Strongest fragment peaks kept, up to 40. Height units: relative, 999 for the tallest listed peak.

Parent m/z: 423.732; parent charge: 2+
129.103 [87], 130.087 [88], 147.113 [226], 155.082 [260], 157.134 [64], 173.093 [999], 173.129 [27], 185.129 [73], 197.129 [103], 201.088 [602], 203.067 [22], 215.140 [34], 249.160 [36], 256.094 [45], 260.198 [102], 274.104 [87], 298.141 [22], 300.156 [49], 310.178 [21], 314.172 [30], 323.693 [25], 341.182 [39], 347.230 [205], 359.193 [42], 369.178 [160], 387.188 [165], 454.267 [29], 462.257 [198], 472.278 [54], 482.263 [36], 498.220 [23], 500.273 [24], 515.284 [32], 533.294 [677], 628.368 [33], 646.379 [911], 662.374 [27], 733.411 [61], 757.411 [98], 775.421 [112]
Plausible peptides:
* AEIADSIK	0.99
Modified residues: none; Formula: C36H63N9O14; Calculated monoisotopic mass: 845.4494 Da; Share of listed intensity explained: 83%; Bonds covered: 7 of 7; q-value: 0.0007; Order not shown by the fragments: none
Labelled peaks: 173.093 = a(2)+, 646.379 = y(6)+, 533.294 = y(5)+, 201.088 = b(2)+, 147.113 = y(1)+, 347.230 = y(3)+, 462.257 = y(4)+, 387.188 = int IADS, 775.421 = y(7)+, 260.198 = y(2)+, 757.411 = y(7)-H2O+, 130.087 = y(1)-NH3+, 129.103 = y(1)-H2O+, 274.104 = int ADS, 185.129 = int IA, 157.134 = int IA-CO, 300.156 = int IAD, 256.094 = int ADS-H2O, 628.368 = y(6)-H2O+, 515.284 = y(5)-H2O+, 314.172 = b(3)+, 323.693 = y(6)++, 203.067 = int DS

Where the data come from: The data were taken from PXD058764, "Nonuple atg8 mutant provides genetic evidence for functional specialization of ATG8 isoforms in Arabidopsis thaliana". The sample originates from Arabidopsis thaliana. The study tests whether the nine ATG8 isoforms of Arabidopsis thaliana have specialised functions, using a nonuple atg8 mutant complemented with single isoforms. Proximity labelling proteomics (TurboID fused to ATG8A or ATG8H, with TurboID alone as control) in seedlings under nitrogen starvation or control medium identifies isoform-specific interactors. Proteins were subjected to digestion with trypsin. The mass spectrometer used was Orbitrap Exploris 480, with HCD as the fragmentation method.